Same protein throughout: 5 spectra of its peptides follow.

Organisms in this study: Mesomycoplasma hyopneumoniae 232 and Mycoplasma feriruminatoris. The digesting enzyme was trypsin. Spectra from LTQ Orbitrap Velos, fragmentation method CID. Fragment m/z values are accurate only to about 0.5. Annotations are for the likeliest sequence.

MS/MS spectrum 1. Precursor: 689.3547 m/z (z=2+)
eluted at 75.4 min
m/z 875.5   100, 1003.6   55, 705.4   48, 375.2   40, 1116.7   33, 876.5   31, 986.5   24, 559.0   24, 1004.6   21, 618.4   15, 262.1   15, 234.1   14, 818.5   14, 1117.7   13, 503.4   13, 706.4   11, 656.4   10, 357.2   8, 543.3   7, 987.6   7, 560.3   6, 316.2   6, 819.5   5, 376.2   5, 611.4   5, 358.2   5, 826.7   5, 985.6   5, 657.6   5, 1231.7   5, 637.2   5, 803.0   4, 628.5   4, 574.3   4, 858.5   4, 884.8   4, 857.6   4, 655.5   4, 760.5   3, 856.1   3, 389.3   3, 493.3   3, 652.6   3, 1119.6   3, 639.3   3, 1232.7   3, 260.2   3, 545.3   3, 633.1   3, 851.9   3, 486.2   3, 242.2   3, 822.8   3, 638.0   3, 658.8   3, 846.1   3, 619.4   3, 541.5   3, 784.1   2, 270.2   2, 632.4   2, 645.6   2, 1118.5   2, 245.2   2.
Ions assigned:
y2 +LK: 260.2
y3 +E: 389.3
y5 +DN: 618.4
y6 +S: 705.4
y7 +L: 818.5
y8 +G: 875.5
y9 +Q: 1003.6
y10 +I: 1116.7
y10++: 559.0
y11++ +F: 632.4
b2 +NF: 262.1
b3 +I: 375.2
b5 +QG: 560.3
b7 +LS: 760.5
b10 +DNE: 1118.5
b11 +L: 1231.7
y2-H2O: 242.2
y9-H2O: 985.6
y9-NH3: 986.5
b2-NH3: 245.2
b3-H2O: 357.2
b5-NH3: 543.3
b6-H2O: 655.5
b6-NH3: 656.4
a2: 234.1
y4 or b4: 503.4
b3 13C: 376.2
y5 13C: 619.4
b6-NH3 13C: 657.6
y6 13C: 706.4
y7 13C: 819.5
y8 13C: 876.5
y9-NH3 13C: 987.6
y9 13C: 1004.6
y10 13C: 1117.7
b11 13C: 1232.7
What it could be:
  NFIQGLSDNELK: 0.99

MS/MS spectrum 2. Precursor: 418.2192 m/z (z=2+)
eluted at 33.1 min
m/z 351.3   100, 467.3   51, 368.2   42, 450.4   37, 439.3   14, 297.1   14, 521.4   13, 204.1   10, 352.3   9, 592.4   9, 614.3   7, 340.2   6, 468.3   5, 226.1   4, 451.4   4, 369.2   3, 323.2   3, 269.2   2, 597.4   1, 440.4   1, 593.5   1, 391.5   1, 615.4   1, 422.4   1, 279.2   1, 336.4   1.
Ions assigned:
y2 +GK: 204.1
y3 +F: 351.3
y4 +V: 450.4
y5 +A: 521.4
y6 +A: 592.4
b2-H2O: 226.1
b3-H2O: 297.1
b4-H2O: 368.2
b5-H2O: 467.3
b6-H2O: 614.3
y3 13C: 352.3
y4 13C: 451.4
y6 13C: 593.5
What it could be:
  ENAAVFGK: 0.99

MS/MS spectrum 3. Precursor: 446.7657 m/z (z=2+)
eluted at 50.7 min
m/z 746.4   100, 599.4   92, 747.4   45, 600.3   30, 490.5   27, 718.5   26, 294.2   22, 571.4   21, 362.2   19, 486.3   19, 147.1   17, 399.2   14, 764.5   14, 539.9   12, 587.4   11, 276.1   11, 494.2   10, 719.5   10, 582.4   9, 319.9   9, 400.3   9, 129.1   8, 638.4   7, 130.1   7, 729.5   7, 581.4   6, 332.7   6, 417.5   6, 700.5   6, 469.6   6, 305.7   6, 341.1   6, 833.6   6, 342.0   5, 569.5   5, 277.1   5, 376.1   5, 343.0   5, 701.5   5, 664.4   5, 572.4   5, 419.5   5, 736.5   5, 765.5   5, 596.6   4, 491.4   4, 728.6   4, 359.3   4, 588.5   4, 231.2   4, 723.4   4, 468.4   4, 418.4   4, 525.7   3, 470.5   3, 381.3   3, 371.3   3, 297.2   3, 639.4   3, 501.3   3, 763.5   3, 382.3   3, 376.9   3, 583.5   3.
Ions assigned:
y1 +K: 147.1
y2 +F: 294.2
y4 +SL: 494.2
b3 +RLE: 399.2
b4 +S: 486.3
b5 +L: 599.4
b6 +F: 746.4
y2-H2O: 276.1
b3-H2O: 381.3
b5-H2O: 581.4
b6-NH3: 729.5
a3: 371.3
a5: 571.4
a1 or y1-H2O: 129.1
y6-H2O or a6: 718.5
b5 13C: 600.3
b6 13C: 747.4
What it could be:
  RLESLFK: 0.99

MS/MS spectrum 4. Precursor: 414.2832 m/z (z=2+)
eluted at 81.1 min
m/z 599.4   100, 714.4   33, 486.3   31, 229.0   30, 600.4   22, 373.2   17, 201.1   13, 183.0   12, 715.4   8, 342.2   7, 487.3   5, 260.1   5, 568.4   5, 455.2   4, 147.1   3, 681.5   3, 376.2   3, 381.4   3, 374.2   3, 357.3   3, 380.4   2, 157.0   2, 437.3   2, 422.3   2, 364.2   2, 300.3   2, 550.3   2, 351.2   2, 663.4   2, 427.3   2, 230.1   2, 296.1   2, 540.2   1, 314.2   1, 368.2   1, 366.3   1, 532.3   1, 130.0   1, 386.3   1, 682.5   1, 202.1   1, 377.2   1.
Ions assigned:
y1 +K: 147.1
y2 +L: 260.1
y3 +L: 373.2
y4 +I: 486.3
y5 +I: 599.4
y6 +D: 714.4
b2 +LD: 229.0
b3 +I: 342.2
b4 +I: 455.2
b5 +L: 568.4
b6 +L: 681.5
b4-H2O: 437.3
a2: 201.1
y3 13C: 374.2
y4 13C: 487.3
y5 13C: 600.4
b6 13C: 682.5
y6 13C: 715.4
What it could be:
  LDIILLK: 0.99

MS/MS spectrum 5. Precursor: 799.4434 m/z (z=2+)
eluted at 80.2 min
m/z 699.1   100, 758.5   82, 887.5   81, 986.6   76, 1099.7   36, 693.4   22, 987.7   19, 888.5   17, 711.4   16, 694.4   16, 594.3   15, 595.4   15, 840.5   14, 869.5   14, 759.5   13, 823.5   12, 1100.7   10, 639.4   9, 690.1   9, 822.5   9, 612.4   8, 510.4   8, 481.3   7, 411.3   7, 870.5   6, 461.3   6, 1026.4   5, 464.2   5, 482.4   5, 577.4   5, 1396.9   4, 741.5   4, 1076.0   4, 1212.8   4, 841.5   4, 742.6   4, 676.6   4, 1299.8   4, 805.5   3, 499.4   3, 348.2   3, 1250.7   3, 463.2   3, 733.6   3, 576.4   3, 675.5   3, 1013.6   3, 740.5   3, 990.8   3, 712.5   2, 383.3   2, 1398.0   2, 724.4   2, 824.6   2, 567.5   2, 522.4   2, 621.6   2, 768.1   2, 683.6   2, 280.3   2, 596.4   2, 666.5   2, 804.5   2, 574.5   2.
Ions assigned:
y3 +NSK: 348.2
y4 +L: 461.3
y5 +L: 574.5
y7 +PS: 758.5
y8 +E: 887.5
y9 +V: 986.6
y10 +L: 1099.7
y11 +L: 1212.8
y12 +S: 1299.8
y13 +P: 1396.9
y13++: 699.1
b5: 499.4
b6 +L: 612.4
b7 +V: 711.4
b8 +E: 840.5
b12: 1250.7
y7-H2O: 740.5
y7-NH3: 741.5
y8-H2O: 869.5
y13-H2O++: 690.1
b5-H2O: 481.3
b6-H2O: 594.3
b7-H2O: 693.4
b8-H2O: 822.5
b8-NH3: 823.5
b7 13C: 712.5
y7 13C: 759.5
b8-NH3 13C: 824.6
b8 13C: 841.5
y8 13C: 888.5
y9 13C: 987.7
y10 13C: 1100.7
y13 13C: 1398.0
What it could be:
  NSPSLLVEPSLLNSK: 0.99

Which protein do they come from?
Membrane protein P80 (mhp363, Q600U1, Mesomycoplasma hyopneumoniae).

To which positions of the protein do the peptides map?
LDIILLK (71-77), ENAAVFGK (407-414), NSPSLLVEPSLLNSK (464-478), NFIQGLSDNELK (492-503), RLESLFK (692-698).

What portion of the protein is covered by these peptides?
Together they cover 49 out of 701 residues (7%).